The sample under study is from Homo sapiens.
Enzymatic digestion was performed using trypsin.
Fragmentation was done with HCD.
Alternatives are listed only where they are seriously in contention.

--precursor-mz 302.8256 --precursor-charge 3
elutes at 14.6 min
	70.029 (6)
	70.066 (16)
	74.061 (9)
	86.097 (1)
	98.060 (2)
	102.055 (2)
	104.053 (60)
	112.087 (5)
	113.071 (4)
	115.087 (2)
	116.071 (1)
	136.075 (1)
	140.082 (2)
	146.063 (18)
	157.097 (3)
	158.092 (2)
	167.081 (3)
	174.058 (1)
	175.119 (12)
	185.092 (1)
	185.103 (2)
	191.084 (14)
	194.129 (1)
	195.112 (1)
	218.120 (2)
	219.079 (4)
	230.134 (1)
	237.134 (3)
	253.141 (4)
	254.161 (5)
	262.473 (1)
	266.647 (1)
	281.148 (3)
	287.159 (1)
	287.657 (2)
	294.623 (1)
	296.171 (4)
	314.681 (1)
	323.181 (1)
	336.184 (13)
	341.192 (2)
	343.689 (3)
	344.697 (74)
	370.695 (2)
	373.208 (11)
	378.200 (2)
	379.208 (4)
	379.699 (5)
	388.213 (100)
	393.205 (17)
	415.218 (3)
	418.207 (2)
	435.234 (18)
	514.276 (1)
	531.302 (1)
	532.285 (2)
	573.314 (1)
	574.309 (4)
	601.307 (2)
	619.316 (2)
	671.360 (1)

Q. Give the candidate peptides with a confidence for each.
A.
  MSPRPYR, 0.99

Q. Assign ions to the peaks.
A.
immonium P: 70.066
immonium M: 104.053
immonium R-NH3: 112.087
immonium Y: 136.075
int(SP-CO): 157.097
y1-NH3: 158.092
int(SP-H2O): 167.081
y1: 175.119
int(SP): 185.092
a2: 191.084
y3(2+): 218.120
b2: 219.079
y5(3+): 230.134
int(PR): 254.161
y4-NH3(2+): 287.657
y4(2+): 296.171
int(SPR-H2O): 323.181
y5-NH3(2+): 336.184
int(SPR): 341.192
y5(2+): 344.697
y6-H2O(2+): 379.208
y6-NH3(2+): 379.699
y6(2+): 388.213
y3-NH3: 418.207
y3: 435.234
int(PRPY): 514.276
y4-NH3: 574.309
y5-NH3: 671.360